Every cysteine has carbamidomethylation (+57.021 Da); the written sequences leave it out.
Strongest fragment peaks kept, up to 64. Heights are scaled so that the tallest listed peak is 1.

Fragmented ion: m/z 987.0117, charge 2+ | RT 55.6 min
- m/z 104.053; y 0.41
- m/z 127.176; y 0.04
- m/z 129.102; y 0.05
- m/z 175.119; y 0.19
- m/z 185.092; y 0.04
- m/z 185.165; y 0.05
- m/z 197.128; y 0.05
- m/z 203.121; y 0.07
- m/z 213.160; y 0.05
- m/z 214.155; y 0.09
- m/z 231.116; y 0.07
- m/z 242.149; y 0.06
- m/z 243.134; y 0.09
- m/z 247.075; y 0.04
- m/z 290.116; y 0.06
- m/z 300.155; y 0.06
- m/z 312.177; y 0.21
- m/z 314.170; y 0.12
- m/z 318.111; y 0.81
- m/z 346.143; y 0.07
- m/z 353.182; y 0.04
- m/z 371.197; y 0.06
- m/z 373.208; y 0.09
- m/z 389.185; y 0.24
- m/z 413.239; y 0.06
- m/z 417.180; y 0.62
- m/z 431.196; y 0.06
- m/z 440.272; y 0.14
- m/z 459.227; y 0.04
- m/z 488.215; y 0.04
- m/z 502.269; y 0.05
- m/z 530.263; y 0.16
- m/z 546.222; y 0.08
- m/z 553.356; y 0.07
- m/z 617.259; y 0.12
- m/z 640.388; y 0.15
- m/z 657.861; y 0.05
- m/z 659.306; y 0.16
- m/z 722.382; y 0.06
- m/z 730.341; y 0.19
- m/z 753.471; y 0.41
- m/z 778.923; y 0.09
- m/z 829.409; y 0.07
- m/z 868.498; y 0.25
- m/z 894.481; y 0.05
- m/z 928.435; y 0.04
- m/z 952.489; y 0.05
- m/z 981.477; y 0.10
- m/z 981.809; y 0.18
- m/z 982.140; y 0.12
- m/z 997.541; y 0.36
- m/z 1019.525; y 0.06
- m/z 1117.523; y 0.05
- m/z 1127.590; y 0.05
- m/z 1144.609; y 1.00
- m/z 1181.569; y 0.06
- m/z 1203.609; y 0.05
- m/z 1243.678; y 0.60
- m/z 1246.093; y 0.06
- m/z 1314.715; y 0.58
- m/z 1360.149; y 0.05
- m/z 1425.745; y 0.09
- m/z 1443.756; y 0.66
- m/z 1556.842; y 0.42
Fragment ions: 104.053: Imm-M, 175.119: y1, 185.165: VI-CO internal, 203.121: MV-CO internal, 213.160: VI internal, 231.116: MV internal, 243.134: IE internal, 247.075: DM internal, 290.116: a3, 300.155: EAV internal, 312.177: y2, 314.170: IEA internal, 318.111: b3, 346.143: DMV internal, 389.185: a4, 413.239: VIEA internal, 417.180: b4, 440.272: y3, 459.227: DMVI internal, 502.269: a5, 530.263: b5, 553.356: y4, 640.388: y5, 657.861: y11^2, 659.306: b6, 722.382: y12^2, 730.341: b7, 753.471: y6, 778.923: y13^2, 829.409: b8, 868.498: y7, 997.541: y8, 1127.590: y9-NH3, 1144.609: y9, 1243.678: y10, 1314.715: y11, 1425.745: y12-H2O, 1443.756: y12, 1556.842: y13
Peptide call: ADMVIEAVFEDLSLKHR 99%
Chemical formula: C87H141N23O27S
Theoretical neutral mass: 1972.0088 Da
Mass error: +0.0 ppm
Bond coverage: 14 of 16
Protein match: Trifunctional enzyme subunit alpha, mitochondrial (HADHA, P40939)
Location: 441-457
Taxon: Homo sapiens
Residues the ladder does not order: A1-M3

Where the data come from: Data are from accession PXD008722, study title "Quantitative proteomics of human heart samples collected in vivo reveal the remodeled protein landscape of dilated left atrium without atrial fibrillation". Organism(s): Homo sapiens. The sample: material: right atrium biopsy; clinical group: mitral valve regurgitation; fraction: 12. Digestion enzyme: trypsin. How were the spectra acquired? On Q Exactive, using HCD.